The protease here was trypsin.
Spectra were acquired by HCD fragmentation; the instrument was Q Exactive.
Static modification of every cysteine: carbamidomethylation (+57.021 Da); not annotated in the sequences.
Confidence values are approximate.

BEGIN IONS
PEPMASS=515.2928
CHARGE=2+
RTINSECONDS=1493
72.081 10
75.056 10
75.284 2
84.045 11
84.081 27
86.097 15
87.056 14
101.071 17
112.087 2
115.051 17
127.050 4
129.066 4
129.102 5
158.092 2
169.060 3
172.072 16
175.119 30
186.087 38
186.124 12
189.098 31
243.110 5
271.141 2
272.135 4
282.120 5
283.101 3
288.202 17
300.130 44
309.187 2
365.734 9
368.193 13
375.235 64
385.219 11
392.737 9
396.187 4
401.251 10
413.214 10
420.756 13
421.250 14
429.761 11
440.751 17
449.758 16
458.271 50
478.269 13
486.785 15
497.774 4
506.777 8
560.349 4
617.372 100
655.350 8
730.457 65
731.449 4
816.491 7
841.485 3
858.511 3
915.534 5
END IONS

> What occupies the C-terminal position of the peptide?
Arginine, R.

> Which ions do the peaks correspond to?
y1 +R (175.119) | y2 +L (288.202) | y3 +S (375.235) | y4 +K(+114.04) (617.372) | y4++ (309.187) | y5 +I (730.457) | y5++ (365.734) | y6 +Q (858.511) | y6++ (429.761) | y7 +G (915.534) | y7++ (458.271) | y8++ +G (486.785) | b2 +GG (115.051) | b3 +G (172.072) | b4 +Q (300.130) | b5 +I (413.214) | b6 +K(+114.04) (655.350) | y1-NH3 (158.092) | y6-NH3 (841.485) | y6-H2O++ (420.756) | y6-NH3++ (421.250) | y7-NH3++ (449.758) | y8-NH3++ (478.269) | b4-H2O (282.120) | b4-NH3 (283.101) | b5-NH3 (396.187) | a2 (87.056) | a4 (272.135) | a5 (385.219) | parent-NH3++ (506.777) | int(GQ) (186.087) | int(GGQ) (243.110) | immonium Q-NH3 (84.045) | immonium L/I (86.097) | immonium Q (101.071) | immonium R-NH3 (112.087)

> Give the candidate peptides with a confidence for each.
GGGQIK(+114.04)SLR [high, 99%]